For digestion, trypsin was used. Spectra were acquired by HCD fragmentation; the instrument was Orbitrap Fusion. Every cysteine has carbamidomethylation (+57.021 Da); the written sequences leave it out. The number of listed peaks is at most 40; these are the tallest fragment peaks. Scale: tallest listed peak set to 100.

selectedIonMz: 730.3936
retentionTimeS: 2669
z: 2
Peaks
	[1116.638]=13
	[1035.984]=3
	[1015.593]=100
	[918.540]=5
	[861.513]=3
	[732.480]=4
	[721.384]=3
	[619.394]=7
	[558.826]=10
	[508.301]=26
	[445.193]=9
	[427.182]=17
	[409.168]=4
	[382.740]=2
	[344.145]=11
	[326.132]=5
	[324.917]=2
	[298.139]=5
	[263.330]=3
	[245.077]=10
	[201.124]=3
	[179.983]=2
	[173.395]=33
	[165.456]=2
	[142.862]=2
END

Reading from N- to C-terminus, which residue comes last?
Arginine, R.

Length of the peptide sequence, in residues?
13 residues long.

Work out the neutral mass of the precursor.
1458.773 Da, obtained as 2 × (m/z − 1.00728).

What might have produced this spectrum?
EDVTPGEIIAFLR, almost certain, 99%

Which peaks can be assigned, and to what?
m/z 201.124: int. VT
m/z 245.077: b2
m/z 326.132: b3-H2O
m/z 344.145: b3
m/z 427.182: b4-H2O
m/z 445.193: b4
m/z 508.301: y9(2+)
m/z 558.826: y10(2+)
m/z 619.394: y5
m/z 721.384: parent-H2O(2+)
m/z 732.480: y6
m/z 861.513: y7
m/z 918.540: y8
m/z 1015.593: y9
m/z 1116.638: y10